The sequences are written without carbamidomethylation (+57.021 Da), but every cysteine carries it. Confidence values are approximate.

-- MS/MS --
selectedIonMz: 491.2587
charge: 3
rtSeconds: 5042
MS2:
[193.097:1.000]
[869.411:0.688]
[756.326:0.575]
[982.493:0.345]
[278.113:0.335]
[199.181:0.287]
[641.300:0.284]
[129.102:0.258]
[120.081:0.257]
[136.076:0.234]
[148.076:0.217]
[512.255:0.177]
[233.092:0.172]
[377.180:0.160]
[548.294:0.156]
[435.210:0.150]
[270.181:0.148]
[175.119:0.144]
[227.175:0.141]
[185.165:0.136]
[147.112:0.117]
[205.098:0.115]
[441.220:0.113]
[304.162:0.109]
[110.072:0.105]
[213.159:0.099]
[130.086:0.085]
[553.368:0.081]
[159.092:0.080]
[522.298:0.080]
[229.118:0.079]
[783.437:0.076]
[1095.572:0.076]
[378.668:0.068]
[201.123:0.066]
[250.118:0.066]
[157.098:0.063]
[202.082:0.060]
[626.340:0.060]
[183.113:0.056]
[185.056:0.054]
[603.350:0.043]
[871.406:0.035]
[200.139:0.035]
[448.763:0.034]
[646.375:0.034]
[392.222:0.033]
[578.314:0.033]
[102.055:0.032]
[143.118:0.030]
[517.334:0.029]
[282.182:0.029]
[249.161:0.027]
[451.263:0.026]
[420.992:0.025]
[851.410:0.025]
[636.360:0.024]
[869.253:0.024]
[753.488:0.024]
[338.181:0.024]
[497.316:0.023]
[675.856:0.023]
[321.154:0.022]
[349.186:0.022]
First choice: [Carbamyl]-FSVIILDEAHER [99%]
Molecular formula: C65H102N18O21
Monoisotopic mass: 1470.7467 Da
Precursor mass error: +5.1 ppm
Matched intensity: 58%
From protein: Probable ATP-dependent RNA helicase DHX40 (DHX40, Q8IX18)
Position in protein: 167-178
Assignments: 102.055 (Imm-E); 110.072 (Imm-H); 120.081 (Imm-F); 175.119 (y1); 185.165 (int(VI-CO)); 199.181 (int(II-CO)); 201.123 (int(LD-CO)); 213.159 (int(VI)); 227.175 (int(II)); 229.118 (int(LD)); 250.118 (a2); 278.113 (b2); 304.162 (y2); 321.154 (y5²⁺); 349.186 (a3); 377.180 (b3); 378.668 (y6²⁺); 435.210 (y7²⁺); 441.220 (y3); 512.255 (y4); 548.294 (y9²⁺); 603.350 (b5); 641.300 (y5); 756.326 (y6); 869.411 (y7); 982.493 (y8); 1095.572 (y9)

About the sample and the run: Sample source (organism): Homo sapiens. Sample conditions: strain: HEK293T; material: cells. The proteins underwent trypsin digestion. The fragments were produced by HCD.